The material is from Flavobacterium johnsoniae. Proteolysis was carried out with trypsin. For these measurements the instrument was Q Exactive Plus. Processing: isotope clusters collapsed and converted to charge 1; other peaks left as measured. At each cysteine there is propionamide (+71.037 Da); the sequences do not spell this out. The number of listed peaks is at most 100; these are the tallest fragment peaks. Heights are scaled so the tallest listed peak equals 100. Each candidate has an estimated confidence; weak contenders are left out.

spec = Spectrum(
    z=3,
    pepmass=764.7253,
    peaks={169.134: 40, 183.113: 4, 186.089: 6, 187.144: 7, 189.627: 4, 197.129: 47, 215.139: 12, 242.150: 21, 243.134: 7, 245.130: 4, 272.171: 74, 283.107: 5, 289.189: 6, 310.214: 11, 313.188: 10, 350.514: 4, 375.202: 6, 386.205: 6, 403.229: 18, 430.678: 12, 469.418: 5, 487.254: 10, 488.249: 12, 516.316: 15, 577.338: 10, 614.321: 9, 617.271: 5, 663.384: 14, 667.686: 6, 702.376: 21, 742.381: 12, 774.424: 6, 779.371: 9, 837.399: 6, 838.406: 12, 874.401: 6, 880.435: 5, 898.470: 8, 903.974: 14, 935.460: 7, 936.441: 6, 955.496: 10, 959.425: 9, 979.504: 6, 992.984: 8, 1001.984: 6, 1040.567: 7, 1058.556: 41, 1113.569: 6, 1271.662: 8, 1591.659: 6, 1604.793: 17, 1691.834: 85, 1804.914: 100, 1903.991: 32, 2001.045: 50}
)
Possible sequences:
1) SGFPVISAFDNVGGNKPTQTQK (fairly confident, 90%)
Modified residues: none
Elemental formula: C101H158N28O33
Precursor mass error: -0.2 ppm
Intensity explained: 54%
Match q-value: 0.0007
From protein: Metalloenzyme superfamily protein (SAMN05444388_10637, A0A1M5PSH9)
Location: 169-190
Protein's organism: Flavobacterium johnsoniae
Precursor neutral mass: 2291.154 Da
Peak identities:
1804.91: y17
1691.83: y16
2001.05: y19
197.13: int PV
1058.56: y10
169.13: int PV-CO
1903.99: y18
702.38: y6
1604.79: y15
488.25: b5
310.21: int PVI
487.25: y4-NH3
1271.66: y12
667.69: y19³⁺